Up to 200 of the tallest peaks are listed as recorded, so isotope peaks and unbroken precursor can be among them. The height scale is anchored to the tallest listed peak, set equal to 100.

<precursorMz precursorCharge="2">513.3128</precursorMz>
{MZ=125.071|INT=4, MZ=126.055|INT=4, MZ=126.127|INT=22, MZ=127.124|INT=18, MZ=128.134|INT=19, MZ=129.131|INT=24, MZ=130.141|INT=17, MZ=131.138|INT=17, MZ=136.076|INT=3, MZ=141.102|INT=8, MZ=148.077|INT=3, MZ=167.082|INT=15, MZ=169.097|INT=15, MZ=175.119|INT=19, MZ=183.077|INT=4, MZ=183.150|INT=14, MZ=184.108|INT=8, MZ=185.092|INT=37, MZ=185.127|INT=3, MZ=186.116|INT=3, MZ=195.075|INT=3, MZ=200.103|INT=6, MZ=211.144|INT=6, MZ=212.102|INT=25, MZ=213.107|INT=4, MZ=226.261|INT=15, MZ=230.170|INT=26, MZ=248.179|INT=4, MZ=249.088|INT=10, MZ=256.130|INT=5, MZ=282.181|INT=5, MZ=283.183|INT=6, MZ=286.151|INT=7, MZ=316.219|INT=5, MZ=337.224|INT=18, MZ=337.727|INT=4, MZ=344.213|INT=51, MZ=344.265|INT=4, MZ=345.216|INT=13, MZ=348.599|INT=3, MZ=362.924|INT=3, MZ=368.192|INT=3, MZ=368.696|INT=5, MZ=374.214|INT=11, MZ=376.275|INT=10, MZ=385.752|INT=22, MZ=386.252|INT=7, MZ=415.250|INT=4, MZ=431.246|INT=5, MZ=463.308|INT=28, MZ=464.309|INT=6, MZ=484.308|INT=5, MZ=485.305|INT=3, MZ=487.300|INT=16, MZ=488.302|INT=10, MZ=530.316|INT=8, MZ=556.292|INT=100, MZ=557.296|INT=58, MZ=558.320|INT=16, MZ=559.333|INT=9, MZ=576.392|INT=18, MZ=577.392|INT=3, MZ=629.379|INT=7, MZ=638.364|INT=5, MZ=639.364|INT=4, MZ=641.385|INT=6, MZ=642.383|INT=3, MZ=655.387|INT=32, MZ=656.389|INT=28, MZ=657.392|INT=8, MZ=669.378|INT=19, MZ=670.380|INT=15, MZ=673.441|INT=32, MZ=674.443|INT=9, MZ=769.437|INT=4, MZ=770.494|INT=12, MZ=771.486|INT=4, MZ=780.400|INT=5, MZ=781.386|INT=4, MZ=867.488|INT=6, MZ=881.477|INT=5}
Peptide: [Acetyl]-AAAPPLSK[TMT6plex] (high, 99%)
PTMs: acetylation on the N-terminus and a TMT 6/10/11-plex tag on K8; Elemental formula: C44[13C]4H81N10[15N]O13; Monoisotopic mass: 1024.6120 Da; Mass error: -0.9 ppm; Protein's organism: Homo sapiens; Measured neutral mass: 1024.611 Da; Stretches of unproven order: A1-A2
What each peak is: 126.127 = reporter; 127.124 = reporter; 128.134 = reporter; 129.131 = reporter; 130.141 = reporter; 131.138 = reporter; 167.082 = b2-H2O; 185.092 = b2; 230.170 = tag ion; 256.130 = b3; 337.224 = y4++; 337.727 = y4++ M+1; 376.275 = y1; 385.752 = y5++; 386.252 = y5++ M+1; 463.308 = y2; 464.309 = y2 M+1; 576.392 = y3; 577.392 = y3 M+1; 673.441 = y4; 674.443 = y4 M+1; 770.494 = y5

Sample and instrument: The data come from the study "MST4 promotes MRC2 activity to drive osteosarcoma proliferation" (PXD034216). The biological source of the sample is Homo sapiens. Sample conditions: strain: SaOS-2; material: osteosarcoma cells; tmt mix: MST4 overexpression and empty vector control, three replicates each. The proteins underwent trypsin digestion. Instrument: Orbitrap Fusion, HCD.